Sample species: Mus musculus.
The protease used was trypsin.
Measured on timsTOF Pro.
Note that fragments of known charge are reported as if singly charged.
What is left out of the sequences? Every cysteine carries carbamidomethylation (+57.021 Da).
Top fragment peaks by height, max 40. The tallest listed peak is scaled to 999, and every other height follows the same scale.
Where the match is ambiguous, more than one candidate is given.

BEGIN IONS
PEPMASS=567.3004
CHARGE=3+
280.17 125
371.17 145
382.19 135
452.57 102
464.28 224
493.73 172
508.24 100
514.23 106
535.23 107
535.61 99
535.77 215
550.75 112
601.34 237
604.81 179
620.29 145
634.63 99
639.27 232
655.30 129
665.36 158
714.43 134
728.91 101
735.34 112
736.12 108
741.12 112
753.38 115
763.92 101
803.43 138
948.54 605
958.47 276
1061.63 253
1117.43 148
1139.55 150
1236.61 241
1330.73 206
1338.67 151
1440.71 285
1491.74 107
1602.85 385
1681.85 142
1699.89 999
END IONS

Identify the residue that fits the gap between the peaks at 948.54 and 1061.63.
Gap 113.09: leucine or isoleucine (L/I), residue mass 113.08.

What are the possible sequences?
PCLHMLPHLHFGLK (almost certain)

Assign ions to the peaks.
371.17 b3
382.19 int LHM
464.28 y4
493.73 b8++
508.24 b4
601.34 y5
639.27 b5
665.36 y11++
714.43 y6
948.54 y8
1061.63 y9
1236.61 b10
1440.71 b12
1602.85 y13
1699.89 p

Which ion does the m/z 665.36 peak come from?
It is y11++ at m/z 665.36: the last 11 residues (HMLPHLHFGLK), charge 2+.

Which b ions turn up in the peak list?
b3, b4, b5, b8, b10 and b12.

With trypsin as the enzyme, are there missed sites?
There are none.